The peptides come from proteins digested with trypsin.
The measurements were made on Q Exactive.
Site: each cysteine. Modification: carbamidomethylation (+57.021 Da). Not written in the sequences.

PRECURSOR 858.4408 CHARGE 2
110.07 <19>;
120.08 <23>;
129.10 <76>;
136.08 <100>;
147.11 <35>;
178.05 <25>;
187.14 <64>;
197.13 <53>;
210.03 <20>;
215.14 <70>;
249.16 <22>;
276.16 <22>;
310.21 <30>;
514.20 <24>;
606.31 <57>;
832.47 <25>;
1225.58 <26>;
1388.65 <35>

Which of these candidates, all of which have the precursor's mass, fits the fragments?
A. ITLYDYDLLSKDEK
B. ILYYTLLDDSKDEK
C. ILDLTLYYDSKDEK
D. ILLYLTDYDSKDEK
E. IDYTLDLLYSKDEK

A

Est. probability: 99%
Assignments: 129.10: y(1)-H2O; 136.08: imm. Y; 147.11: y(1); 187.14: a(2); 197.13: b(2)-H2O; 215.14: b(2); 276.16: y(2); 310.21: b(3)-H2O; 606.31: b(5); 832.47: y(7); 1225.58: y(10); 1388.65: y(11)